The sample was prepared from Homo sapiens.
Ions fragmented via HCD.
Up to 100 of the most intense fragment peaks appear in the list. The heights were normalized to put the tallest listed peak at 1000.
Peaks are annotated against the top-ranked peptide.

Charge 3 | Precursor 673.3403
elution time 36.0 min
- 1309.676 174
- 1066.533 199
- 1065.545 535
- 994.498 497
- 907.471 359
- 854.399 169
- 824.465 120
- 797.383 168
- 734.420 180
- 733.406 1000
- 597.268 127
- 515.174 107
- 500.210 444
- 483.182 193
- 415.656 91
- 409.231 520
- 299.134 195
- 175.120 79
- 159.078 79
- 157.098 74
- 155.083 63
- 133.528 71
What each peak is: 175.12 = y(1), 409.23 = y(3), 733.41 = y(6), 907.47 = y(8), 994.50 = y(9), 1065.55 = y(10), 500.21 = b(6), 597.27 = b(7), 797.38 = b(9), 854.40 = b(10), 483.18 = b(6)-NH3, 157.10 = a(2), 159.08 = internal AS, 299.13 = internal SPN
Likeliest peptide: PSSGGNPLSGVASSSPNLPHR, 0.99
Formula: C84H136N28O30
Theoretical neutral mass: 2016.9977 Da
Error: +0.7 ppm
Protein match: Phosphatidylinositol polyphosphate 5-phosphatase type IV (INPP5E, Q9NRR6)
Residues: 154-174
Organism: Homo sapiens
Neutral mass: 2016.999 Da
Order not fixed by the main ion series: P1-N6, L8-S9, P16-L18, P19-H20